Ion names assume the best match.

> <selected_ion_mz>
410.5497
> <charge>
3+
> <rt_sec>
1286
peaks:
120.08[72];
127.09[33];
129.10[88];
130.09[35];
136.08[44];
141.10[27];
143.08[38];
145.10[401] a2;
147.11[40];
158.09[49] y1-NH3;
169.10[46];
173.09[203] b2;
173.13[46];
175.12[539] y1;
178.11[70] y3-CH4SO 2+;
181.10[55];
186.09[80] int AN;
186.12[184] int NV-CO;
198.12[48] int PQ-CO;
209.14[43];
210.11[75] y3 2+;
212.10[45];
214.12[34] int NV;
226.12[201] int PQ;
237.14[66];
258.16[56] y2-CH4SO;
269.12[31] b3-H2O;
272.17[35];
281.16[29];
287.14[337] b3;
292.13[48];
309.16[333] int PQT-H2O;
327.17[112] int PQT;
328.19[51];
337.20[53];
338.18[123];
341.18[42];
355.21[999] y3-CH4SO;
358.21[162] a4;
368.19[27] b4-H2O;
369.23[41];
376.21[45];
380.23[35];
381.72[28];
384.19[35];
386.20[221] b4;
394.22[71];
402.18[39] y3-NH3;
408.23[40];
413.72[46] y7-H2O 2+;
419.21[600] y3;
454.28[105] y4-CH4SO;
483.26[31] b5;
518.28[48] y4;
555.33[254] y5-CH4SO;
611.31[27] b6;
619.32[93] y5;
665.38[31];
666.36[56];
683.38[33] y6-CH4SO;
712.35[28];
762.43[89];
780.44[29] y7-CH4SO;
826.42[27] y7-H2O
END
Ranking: {"TANVPQTVPM[Oxidation]R": "99%"}
Modifications: oxidation on M10
Elemental formula: C51H88N16O17S
Matched intensity: 78%
Protein match: Transcriptional coactivator YAP1 (YAP1, P46937)
Measured neutral mass: 1228.627 Da
Residues whose order the peaks leave open: T1-A2, P9-M10

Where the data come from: The sample was taken from Homo sapiens. enzyme=trypsin. Spectra were recorded on LTQ Orbitrap Elite using HCD fragmentation.